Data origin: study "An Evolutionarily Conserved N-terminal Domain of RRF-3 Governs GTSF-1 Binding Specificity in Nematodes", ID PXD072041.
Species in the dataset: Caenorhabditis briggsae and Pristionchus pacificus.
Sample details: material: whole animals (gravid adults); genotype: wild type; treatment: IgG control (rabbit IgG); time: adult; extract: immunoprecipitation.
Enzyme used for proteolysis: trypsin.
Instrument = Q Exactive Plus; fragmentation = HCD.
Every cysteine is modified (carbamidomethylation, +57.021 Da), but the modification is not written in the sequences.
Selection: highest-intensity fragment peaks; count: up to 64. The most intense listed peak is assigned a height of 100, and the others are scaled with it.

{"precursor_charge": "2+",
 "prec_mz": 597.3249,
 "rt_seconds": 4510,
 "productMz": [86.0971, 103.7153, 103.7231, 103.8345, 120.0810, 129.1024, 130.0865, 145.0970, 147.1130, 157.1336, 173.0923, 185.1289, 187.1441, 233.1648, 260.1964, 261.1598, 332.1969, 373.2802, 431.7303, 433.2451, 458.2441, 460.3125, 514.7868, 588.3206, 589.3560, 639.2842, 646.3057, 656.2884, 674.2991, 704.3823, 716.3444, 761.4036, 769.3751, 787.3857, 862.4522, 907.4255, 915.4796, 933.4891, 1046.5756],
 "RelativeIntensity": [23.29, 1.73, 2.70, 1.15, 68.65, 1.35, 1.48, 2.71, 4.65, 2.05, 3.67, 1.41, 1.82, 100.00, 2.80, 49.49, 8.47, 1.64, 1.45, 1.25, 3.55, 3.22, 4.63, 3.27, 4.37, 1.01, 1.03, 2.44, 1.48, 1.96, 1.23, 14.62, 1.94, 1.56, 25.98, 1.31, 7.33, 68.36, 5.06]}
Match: FLATGDESLLK
Confidence in the match: 0.99
Precursor mass error: +1.1 ppm | Intensity explained: 96% | Backbone bonds with an ion: 10 of 10 | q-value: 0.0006 | Measured neutral mass: 1192.635 Da
Matched peaks:
immonium L/I 86.0971
immonium F 120.0810
y1-H2O 129.1024
y1-NH3 130.0865
int AT-CO 145.0970
y1 147.1130
int LA-CO 157.1336
int AT 173.0923
int LA 185.1289
a2 233.1648
y2 260.1964
b2 261.1598
b3 332.1969
y3 373.2802
y8^2+ 431.7303
b4 433.2451
y9-H2O^2+ 458.2441
y4 460.3125
y10-H2O^2+ 514.7868
parent-H2O^2+ 588.3206
y5 589.3560
y6 704.3823
y7 761.4036
y8 862.4522
y9-H2O 915.4796
y9 933.4891
y10 1046.5756